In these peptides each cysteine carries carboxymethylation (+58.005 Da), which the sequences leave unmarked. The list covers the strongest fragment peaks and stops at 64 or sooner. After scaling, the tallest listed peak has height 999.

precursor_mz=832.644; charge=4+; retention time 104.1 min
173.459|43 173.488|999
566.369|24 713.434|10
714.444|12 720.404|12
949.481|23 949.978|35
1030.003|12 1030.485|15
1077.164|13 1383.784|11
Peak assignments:
mz,ion
566.37,y5
713.43,y6 +F
720.40,y14^2
949.48,y18^2
1030.00,y19^2 +C
949.98,y18^2 iso1
Assignment: VDLCVGRPCPICPACEGPGPSAFIFPPKPK
How sure: uncertain
Not ruled out: none in contention

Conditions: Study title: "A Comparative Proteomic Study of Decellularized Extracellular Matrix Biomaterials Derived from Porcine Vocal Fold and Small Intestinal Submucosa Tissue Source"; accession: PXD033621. The sample comes from Sus scrofa. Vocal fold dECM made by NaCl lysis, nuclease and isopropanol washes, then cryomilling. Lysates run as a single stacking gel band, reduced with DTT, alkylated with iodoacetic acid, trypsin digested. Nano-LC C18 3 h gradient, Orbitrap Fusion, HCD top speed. Sample conditions: material: vocal fold; treatment: native (not decellularized). The proteins underwent trypsin digestion. The experiment used Orbitrap Fusion as its mass spectrometer.